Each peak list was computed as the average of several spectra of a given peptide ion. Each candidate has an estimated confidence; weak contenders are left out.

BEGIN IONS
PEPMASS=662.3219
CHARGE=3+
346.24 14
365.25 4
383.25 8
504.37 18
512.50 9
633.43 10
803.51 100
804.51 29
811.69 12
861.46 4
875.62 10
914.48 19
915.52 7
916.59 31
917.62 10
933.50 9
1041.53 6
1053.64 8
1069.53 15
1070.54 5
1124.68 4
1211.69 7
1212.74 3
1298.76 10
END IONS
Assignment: DTFWHSSAHILGESLER - firm
Elemental formula: C88H129N25O28 | Theoretical neutral mass: 1983.9439 Da | Explained intensity: 85% | Bonds covered: 9 of 16
Annotation: y7+ = 803.51, y8+ = 916.59, y7+ isotope = 804.51, b8-H2O+ = 914.48, y4+ = 504.37, b9+ = 1069.53, y14++ = 811.69, y5+ = 633.43, y12+ = 1298.76, y8+ isotope = 917.62, y9+ = 1053.64, b8-H2O+ isotope = 915.52, y11+ = 1211.69, a9+ = 1041.53, b9+ isotope = 1070.54, y10+ = 1124.68, b7+ = 861.46, y11+ isotope = 1212.74

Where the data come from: Sample from Zea mays. The experiment used HCD for fragmentation. Fragments were measured at unit resolution, so match them within 0.5 m/z.